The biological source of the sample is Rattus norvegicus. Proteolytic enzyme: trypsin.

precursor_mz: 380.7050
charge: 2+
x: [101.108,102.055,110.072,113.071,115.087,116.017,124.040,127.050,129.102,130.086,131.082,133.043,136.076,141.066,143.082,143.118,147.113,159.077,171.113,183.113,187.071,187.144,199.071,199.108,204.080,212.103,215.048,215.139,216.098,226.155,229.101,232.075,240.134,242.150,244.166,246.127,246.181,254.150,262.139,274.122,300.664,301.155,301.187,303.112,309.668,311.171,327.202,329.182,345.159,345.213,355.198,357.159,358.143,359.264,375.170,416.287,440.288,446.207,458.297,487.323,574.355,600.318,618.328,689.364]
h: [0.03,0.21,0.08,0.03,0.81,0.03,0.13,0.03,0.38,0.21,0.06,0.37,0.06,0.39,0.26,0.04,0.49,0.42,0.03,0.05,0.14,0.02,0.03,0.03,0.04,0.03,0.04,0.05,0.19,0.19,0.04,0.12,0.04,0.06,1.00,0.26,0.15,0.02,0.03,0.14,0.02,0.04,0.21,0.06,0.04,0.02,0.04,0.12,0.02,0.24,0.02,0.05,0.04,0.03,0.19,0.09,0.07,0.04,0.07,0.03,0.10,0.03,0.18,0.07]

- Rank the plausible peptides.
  {"AAC(cam)LTPK": 0.99}

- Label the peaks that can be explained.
  101.11 is imm. K; 115.09 is a2; 129.10 is y1-H2O; 130.09 is y1-NH3; 133.04 is imm. C(cam); 143.08 is b2; 147.11 is y1; 171.11 is internal TP-CO; 187.14 is internal LT-CO; 199.11 is internal TP; 204.08 is internal AC(cam)-CO; 215.14 is internal LT; 226.16 is y2-H2O; 232.08 is internal AC(cam); 244.17 is y2; 246.13 is internal C(cam)L-CO; 274.12 is internal C(cam)L; 300.66 is y5-H2O++; 301.16 is y5-NH3++; 303.11 is b3; 309.67 is y5++; 327.20 is y3-H2O; 345.16 is internal AC(cam)L; 345.21 is y3; 357.16 is internal C(cam)LT-H2O; 375.17 is internal C(cam)LT; 440.29 is y4-H2O; 446.21 is internal AC(cam)LT; 458.30 is y4; 600.32 is y5-H2O; 618.33 is y5; 689.36 is y6

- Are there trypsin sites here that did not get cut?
  No missed cleavages.

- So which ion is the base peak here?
  The signal at m/z 244.166 is annotated y2: the last 2 residues (PK), charge 1+.